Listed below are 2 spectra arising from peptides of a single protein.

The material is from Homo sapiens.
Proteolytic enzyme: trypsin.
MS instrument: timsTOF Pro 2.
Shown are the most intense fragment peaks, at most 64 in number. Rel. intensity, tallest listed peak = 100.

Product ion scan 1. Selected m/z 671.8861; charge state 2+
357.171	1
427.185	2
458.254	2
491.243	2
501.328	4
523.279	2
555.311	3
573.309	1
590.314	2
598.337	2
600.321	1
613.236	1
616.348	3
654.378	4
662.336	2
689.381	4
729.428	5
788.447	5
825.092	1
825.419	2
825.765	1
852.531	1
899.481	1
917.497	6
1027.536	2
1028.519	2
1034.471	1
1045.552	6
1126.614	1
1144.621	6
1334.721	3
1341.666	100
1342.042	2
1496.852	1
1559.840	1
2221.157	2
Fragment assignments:
y(4) 491.243
y(5) +V 590.314
y(6) +V 689.381
y(7) +V 788.447
y(8) +E 917.497
y(9) +Q 1045.552
y(9)++ 523.279
y(10) +V 1144.621
b(5) 555.311
b(6) +V 654.378
b(8) +VV 852.531
y(8)-H2O 899.481
y(9)-H2O 1027.536
y(9)-NH3 1028.519
y(10)-H2O 1126.614
Putative peptide: VVVQEVVVTQKD
Confidence in the match: 0.99

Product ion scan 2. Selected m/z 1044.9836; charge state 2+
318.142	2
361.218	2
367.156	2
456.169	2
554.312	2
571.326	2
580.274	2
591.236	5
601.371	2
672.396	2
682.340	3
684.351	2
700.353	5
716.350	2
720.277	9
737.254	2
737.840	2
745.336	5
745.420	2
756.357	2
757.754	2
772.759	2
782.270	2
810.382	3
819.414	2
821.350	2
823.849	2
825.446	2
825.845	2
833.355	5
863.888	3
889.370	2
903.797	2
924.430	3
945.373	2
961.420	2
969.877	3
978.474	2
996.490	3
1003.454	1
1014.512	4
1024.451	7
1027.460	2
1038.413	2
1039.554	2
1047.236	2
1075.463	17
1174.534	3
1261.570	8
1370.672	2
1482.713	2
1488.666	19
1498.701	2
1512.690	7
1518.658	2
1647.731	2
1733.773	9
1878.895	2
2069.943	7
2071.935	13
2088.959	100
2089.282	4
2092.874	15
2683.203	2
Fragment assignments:
y(5) 591.236
y(6) +E 720.277
y(7) +L 833.355
y(8) +Q 961.420
y(9) +N 1075.463
y(10) +V 1174.534
y(11) +S 1261.570
y(13) +EQ 1518.658
y(15) +SQ 1733.773
b(6) 700.353
b(9) +QSV 1014.512
b(6)-H2O 682.340
b(9)-H2O 996.490
parent 2088.959
Putative peptide: ELLSQEQSVNQLEDDGER
Confidence in the match: 0.99

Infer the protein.
Envoplakin (EVPL, Q92817).